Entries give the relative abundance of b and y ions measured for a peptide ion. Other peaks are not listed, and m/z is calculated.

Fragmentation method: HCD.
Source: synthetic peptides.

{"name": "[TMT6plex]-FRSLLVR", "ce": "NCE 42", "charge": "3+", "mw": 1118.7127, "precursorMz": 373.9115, "mz": [175.12, 267.17, 274.19, 310.69, 367.23, 372.25, 377.24, 387.27, 423.77, 500.36, 533.34, 587.39, 620.37, 733.46], "rel_int": [100, 30, 37, 26, 16, 3, 24, 51, 4, 15, 2, 26, 3, 4], "assignment": ["y1", "b2 2+", "y2", "b3 2+", "b4 2+", "y6 2+", "b1", "y3", "b5 2+", "y4", "b2", "y5", "b3", "b4"]}

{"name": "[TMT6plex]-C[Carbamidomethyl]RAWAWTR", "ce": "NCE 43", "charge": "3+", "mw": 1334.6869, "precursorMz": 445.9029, "mz": [175.12, 273.65, 276.17, 309.17, 360.18, 390.20, 402.21, 437.73, 462.25, 473.75, 530.77, 533.28, 546.30, 581.29, 617.34, 719.36, 790.40, 803.42, 874.46], "rel_int": [100, 32, 27, 11, 2, 28, 20, 19, 39, 4, 4, 60, 3, 4, 4, 19, 16, 4, 5], "assignment": ["y1", "b2 2+", "y2", "b3 2+", "y5 2+", "b1", "b4 2+", "b5 2+", "y3", "y7 2+", "b6 2+", "y4", "b2", "b7 2+", "b3", "y5", "y6", "b4", "b5"]}

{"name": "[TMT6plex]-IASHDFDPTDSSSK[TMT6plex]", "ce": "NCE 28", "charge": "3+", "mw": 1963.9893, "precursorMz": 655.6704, "mz": [319.69, 343.25, 376.28, 377.21, 414.29, 450.74, 463.31, 475.75, 501.32, 508.26, 533.27, 550.34, 556.78, 607.31, 637.37, 638.38, 664.82, 708.34, 751.85, 752.40, 753.41, 853.45, 900.48, 950.50, 1015.50, 1065.53], "rel_int": [7, 2, 8, 44, 3, 11, 14, 40, 7, 100, 3, 16, 2, 4, 26, 15, 13, 3, 1, 17, 15, 8, 3, 22, 15, 4], "assignment": ["b4 2+", "b1", "y1", "b5 2+", "b2", "b6 2+", "y2", "y7 2+", "b3", "b7 2+", "y8 2+", "y3", "b8 2+", "b9 2+", "y4", "b4", "b10 2+", "b11 2+", "b12 2+", "y5", "b5", "y6", "b6", "y7", "b7", "y8"]}

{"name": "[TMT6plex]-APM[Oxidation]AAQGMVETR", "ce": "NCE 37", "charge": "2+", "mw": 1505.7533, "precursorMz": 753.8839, "mz": [175.12, 276.17, 301.21, 398.26, 405.21, 504.28, 545.30, 603.78, 616.33, 635.32, 687.37, 692.34, 815.43, 820.40, 872.45, 891.44, 962.47, 1003.49, 1102.56, 1206.56, 1231.60], "rel_int": [27, 62, 100, 4, 5, 4, 2, 5, 4, 4, 5, 15, 2, 12, 7, 16, 24, 7, 1, 9, 2], "assignment": ["y1", "y2", "b1", "b2", "y3", "y4", "b3", "y11 2+", "b4", "y5", "b5", "y6", "b6", "y7", "b7", "y8", "y9", "b8", "b9", "y11", "b10"]}

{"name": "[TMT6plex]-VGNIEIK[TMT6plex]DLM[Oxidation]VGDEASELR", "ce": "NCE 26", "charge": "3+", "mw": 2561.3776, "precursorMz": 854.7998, "mz": [175.12, 288.20, 329.24, 386.26, 500.30, 575.31, 606.89, 664.40, 704.36, 720.94, 742.43, 794.46, 844.00, 876.41, 910.98, 930.02, 975.51, 994.54, 1117.58, 1138.10, 1235.59], "rel_int": [24, 74, 15, 7, 7, 15, 17, 100, 46, 30, 13, 20, 24, 13, 13, 37, 11, 9, 7, 20, 11], "assignment": ["y1", "y2", "b1", "b2", "b3", "y5", "b7 2+", "b8 2+", "y6", "b9 2+", "b5", "b10 2+", "b11 2+", "y8", "y14 2+", "b13 2+", "y15 2+", "b14 2+", "y18 2+", "b17 2+", "y11"]}

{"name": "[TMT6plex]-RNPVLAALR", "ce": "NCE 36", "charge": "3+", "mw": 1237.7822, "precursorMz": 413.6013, "mz": [175.12, 193.64, 250.66, 272.18, 288.20, 299.19, 348.72, 359.24, 370.24, 386.27, 405.26, 430.28, 440.78, 476.30, 500.31, 532.84, 543.36, 597.37, 642.43, 696.44, 739.48, 809.52, 853.53, 880.56, 951.59], "rel_int": [72, 46, 36, 2, 6, 20, 27, 16, 4, 7, 37, 57, 69, 43, 5, 7, 100, 2, 11, 5, 39, 5, 10, 8, 7], "assignment": ["y1", "b1 2+", "b2 2+", "y5 2+", "y2", "b3 2+", "b4 2+", "y3", "y7 2+", "b1", "b5 2+", "y4", "b6 2+", "b7 2+", "b2", "b8 2+", "y5", "b3", "y6", "b4", "y7", "b5", "y8", "b6", "b7"]}

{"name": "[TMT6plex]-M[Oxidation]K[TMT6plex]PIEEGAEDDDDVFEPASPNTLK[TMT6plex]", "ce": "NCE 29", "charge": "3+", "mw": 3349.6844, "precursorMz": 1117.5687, "mz": [376.28, 377.21, 401.26, 444.77, 489.36, 528.82, 537.33, 590.41, 601.85, 665.88, 704.45, 730.40, 734.46, 787.91, 801.50, 845.42, 888.54, 902.94, 944.60, 959.57, 960.45, 1009.99, 1010.98, 1056.63, 1073.64, 1075.01, 1083.52, 1139.53, 1148.04, 1185.67, 1202.69, 1232.09, 1275.60, 1332.74, 1431.80, 1546.83, 1919.89], "rel_int": [22, 2, 9, 4, 8, 26, 5, 7, 4, 3, 4, 4, 4, 10, 52, 10, 19, 11, 2, 8, 60, 35, 6, 100, 3, 3, 23, 4, 36, 16, 3, 2, 4, 20, 3, 3, 2], "assignment": ["y1", "b1", "y5 2+", "y6 2+", "y2", "y8 2+", "b5 2+", "y3", "b6 2+", "b8 2+", "y4", "b9 2+", "b2", "b10 2+", "y5", "b11 2+", "y6", "b12 2+", "b4", "y7", "b13 2+", "b14 2+", "y16 2+", "y8", "b5", "y18 2+", "b15 2+", "y19 2+", "b16 2+", "y9", "b6", "b18 2+", "b19 2+", "y10", "y11", "y12", "b13"]}